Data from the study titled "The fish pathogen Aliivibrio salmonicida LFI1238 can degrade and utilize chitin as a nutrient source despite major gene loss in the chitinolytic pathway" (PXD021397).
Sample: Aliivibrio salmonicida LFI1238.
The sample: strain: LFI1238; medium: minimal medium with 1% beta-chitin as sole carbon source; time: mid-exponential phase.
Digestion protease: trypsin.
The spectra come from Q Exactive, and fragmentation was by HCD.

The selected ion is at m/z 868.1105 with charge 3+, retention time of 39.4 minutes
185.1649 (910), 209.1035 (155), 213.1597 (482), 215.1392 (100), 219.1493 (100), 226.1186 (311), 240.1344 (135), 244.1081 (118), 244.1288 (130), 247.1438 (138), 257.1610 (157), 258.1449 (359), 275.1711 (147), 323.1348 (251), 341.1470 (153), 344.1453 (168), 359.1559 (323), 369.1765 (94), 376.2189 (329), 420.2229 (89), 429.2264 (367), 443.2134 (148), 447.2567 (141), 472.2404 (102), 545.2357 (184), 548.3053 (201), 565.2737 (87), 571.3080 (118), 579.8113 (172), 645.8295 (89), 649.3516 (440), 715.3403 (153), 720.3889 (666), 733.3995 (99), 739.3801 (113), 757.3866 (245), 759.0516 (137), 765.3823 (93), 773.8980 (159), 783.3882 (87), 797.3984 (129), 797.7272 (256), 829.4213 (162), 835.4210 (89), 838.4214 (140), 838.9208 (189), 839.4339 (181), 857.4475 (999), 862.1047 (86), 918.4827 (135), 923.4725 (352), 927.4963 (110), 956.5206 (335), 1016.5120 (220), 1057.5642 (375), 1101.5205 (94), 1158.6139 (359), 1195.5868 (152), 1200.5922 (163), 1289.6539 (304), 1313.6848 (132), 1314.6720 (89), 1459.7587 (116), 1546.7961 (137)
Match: VLN(deam)DKWGIESGLMTTVHATTATQK
How sure: 95%
Could also be: nothing close
Elemental formula: C113H184N30O38S; Mass error: -0.5 ppm; Bonds covered: 20 of 23; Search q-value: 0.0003; From protein: Glyceraldehyde-3-phosphate dehydrogenase (gap, B6ENP0); Organism: Aliivibrio salmonicida; Observed mass: 2601.310 Da; Order not fixed by the main ion series: V1-L2, G7-I8, Q23-K24
Annotated peaks: 185.1649 a2 | 209.1035 int HA | 213.1597 b2 | 244.1081 int WG | 244.1288 int DK | 257.1610 y2-H2O | 258.1449 y2-NH3 | 275.1711 y2 | 344.1453 int LN(deam)D | 359.1559 int N(deam)DK | 376.2189 y3 | 420.2229 y8-H2O^2 | 429.2264 y8^2 | 443.2134 b4 | 447.2567 y4 | 472.2404 int LN(deam)DK | 545.2357 int N(deam)DKW | 548.3053 y5 | 571.3080 b5 | 579.8113 y11^2 | 649.3516 y6 | 720.3889 y7 | 739.3801 b6-H2O | 757.3866 b6 | 759.0516 y21^3 | 765.3823 y15-NH3^2 | 773.8980 y15^2 | 797.3984 y22^3 | 797.7272 y22^3 13C | 829.4213 y16-H2O^2 | 838.4214 y16^2 | 838.9208 y16^2 13C | 839.4339 y8-H2O | 857.4475 y8 | 862.1047 p-H2O^3 | 923.4725 y18^2 | 927.4963 b8 | 956.5206 y9 | 1016.5120 y19^2 | 1057.5642 y10 | 1158.6139 y11 | 1195.5868 y22^2 | 1200.5922 b11 | 1289.6539 y12 | 1313.6848 b12 | 1459.7587 y14 | 1546.7961 y15